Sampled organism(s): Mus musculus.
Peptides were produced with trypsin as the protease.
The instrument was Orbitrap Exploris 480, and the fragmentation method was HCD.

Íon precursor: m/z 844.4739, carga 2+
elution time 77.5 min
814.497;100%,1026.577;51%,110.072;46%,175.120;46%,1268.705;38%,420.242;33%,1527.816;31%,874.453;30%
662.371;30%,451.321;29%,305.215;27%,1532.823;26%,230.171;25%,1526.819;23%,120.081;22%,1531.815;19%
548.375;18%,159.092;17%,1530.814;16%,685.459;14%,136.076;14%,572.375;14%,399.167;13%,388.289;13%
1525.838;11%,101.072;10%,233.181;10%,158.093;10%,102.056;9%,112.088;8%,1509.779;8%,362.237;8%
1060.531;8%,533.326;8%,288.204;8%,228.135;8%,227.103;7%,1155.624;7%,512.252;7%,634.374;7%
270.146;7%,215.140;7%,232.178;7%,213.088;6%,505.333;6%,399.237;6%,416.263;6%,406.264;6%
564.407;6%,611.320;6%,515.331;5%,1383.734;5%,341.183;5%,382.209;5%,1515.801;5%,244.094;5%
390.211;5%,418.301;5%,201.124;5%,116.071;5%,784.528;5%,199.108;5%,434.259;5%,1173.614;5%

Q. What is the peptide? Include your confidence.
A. (tmtpro)-DLEPDWLVQLR [near certain]

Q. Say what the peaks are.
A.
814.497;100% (y6),1026.577;51% (y8),110.072;46% (unknown),175.120;46% (y1),1268.705;38% (y10),420.242;33% (b1),1527.816;31% (unknown),874.453;30% (b5)
662.371;30% (b3),451.321;29% (unknown),305.215;27% (intact tag),1532.823;26% (unknown),230.171;25% (unknown),1526.819;23% (unknown),120.081;22% (unknown),1531.815;19% (unknown)
548.375;18% (unknown),159.092;17% (imm. W),1530.814;16% (unknown),685.459;14% (unknown),136.076;14% (unknown),572.375;14% (unknown),399.167;13% (internal PDW),388.289;13% (unknown)
1525.838;11% (unknown),101.072;10% (imm. Q),233.181;10% (unknown),158.093;10% (y1-NH3),102.056;9% (imm. E),112.088;8% (imm. R-NH3),1509.779;8% (unknown),362.237;8% (unknown)
1060.531;8% (b6),533.326;8% (b2),288.204;8% (y2),228.135;8% (internal VQ),227.103;7% (internal EP),1155.624;7% (y9),512.252;7% (internal PDWL),634.374;7% (a3)
270.146;7% (unknown),215.140;7% (unknown),232.178;7% (unknown),213.088;6% (internal PD),505.333;6% (a2),399.237;6% (y3-NH3),416.263;6% (y3),406.264;6% (unknown)
564.407;6% (unknown),611.320;6% (internal PDWLV),515.331;5% (y4),1383.734;5% (unknown),341.183;5% (unknown),382.209;5% (unknown),1515.801;5% (unknown),244.094;5% (unknown)
390.211;5% (unknown),418.301;5% (unknown),201.124;5% (unknown),116.071;5% (unknown),784.528;5% (unknown),199.108;5% (internal EP-CO),434.259;5% (unknown),1173.614;5% (b7)